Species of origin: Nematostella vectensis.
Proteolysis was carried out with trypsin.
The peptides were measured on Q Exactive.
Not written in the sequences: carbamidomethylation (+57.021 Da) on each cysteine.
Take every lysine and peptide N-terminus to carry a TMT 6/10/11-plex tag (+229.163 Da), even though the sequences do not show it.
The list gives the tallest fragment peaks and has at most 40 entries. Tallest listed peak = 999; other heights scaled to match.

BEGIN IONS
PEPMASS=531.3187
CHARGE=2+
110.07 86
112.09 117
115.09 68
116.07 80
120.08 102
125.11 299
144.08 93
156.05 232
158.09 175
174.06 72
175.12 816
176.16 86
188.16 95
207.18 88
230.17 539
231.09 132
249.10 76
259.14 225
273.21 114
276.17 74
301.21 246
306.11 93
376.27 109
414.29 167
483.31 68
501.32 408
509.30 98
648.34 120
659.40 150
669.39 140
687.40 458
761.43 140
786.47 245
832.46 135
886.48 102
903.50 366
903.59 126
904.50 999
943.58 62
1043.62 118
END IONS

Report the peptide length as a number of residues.
A total of 7 residues.

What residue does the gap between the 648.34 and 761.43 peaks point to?
The spacing of 113.09 matches leucine or isoleucine (L/I), whose residue mass is 113.08.

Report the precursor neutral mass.
The neutral mass is 1060.623 Da, from (m/z − 1.00728) × 2.

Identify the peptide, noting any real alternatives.
1. AISWVTR, near certain

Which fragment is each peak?
| m/z | ion |
|---|---|
| 175.12 | y1+ |
| 276.17 | y2+ |
| 648.34 | y5+ |
| 761.43 | y6+ |
| 301.21 | b1+ |
| 414.29 | b2+ |
| 501.32 | b3+ |
| 687.40 | b4+ |
| 786.47 | b5+ |
| 158.09 | y1-NH3+ |
| 259.14 | y2-NH3+ |
| 483.31 | b3-H2O+ |
| 669.39 | b4-H2O+ |
| 273.21 | a1+ |
| 659.40 | a4+ |
| 112.09 | imm. R-NH3 |
| 230.17 | cleaved tag |

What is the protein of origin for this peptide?
FAD-dependent oxidoreductase (NEMVEDRAFT_v1g89573, A7RQ00), residues 559 to 565.

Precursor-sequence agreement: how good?
Calculated m/z 531.3189 implies an error of -0.4 ppm.

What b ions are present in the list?
b1, b2, b3, b4 and b5.